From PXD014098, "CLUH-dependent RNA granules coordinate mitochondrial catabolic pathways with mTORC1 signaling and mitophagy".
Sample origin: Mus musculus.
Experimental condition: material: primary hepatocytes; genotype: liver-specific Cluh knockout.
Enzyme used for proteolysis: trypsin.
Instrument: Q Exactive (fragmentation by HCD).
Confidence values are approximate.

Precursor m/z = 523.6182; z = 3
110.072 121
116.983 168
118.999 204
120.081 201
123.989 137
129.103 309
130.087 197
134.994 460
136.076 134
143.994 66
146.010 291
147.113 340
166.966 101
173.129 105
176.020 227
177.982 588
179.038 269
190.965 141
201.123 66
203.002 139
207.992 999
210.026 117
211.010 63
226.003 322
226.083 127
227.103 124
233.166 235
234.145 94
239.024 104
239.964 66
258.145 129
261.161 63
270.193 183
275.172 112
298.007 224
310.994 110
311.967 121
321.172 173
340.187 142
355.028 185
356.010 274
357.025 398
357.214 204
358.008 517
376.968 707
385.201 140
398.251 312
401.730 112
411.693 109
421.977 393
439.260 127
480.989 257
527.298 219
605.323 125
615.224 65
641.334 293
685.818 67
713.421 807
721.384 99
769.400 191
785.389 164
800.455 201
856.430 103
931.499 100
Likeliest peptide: RLQENQSPELVQK (very strong, 99%)
Modified residues: none; Monoisotopic mass: 1567.8318 Da; Error: +0.6 ppm; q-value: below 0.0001; From protein: Protein OS-9 (Os9, Q8K2C7); Protein's organism: Mus musculus; Order taken from the database: R1-L2, P8-V11
Peaks accounted for: 129.103 -> y(1)-H2O; 130.087 -> y(1)-NH3; 147.113 -> y(1); 258.145 -> y(2)-NH3; 270.193 -> b(2); 275.172 -> y(2); 321.172 -> b(5)++; 340.187 -> internal PEL; 357.214 -> y(6)++; 385.201 -> b(6)++; 398.251 -> b(3); 527.298 -> b(4); 641.334 -> b(5); 713.421 -> y(6); 769.400 -> b(6); 800.455 -> y(7); 856.430 -> b(7)